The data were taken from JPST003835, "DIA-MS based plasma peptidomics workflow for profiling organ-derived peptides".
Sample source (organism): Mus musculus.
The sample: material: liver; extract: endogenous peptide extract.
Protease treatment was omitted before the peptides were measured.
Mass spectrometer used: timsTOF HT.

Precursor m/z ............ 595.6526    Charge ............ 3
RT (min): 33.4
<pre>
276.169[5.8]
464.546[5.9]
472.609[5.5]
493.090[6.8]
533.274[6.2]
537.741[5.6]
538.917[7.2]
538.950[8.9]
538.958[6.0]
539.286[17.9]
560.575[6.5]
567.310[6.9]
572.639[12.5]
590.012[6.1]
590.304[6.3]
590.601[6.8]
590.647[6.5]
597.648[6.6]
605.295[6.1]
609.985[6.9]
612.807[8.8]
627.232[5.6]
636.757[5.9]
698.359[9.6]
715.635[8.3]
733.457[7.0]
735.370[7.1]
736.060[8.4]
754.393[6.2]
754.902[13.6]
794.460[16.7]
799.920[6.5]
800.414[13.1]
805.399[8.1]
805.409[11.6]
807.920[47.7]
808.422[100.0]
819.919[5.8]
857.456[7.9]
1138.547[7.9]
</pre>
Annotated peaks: 794.460 = y_6 | 807.920 = y_12(2+) | 538.950 = y_12(3+) | 857.456 = y_13(2+) | 805.399 = b_7 | 1138.547 = b_9 | 754.393 = b_12(2+) | 819.919 = b_13(2+)
Assignment: AVPRYSMWFKQIMK 99%
Formula: C84H129N21O18S2
Monoisotopic mass: 1783.9266 Da
Share of listed intensity explained: 24%
Bonds covered: 7 of 13
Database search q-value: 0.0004
Source protein: Vitamin K-dependent protein Z (Proz, Q9CQW3)
Neutral mass: 1783.936 Da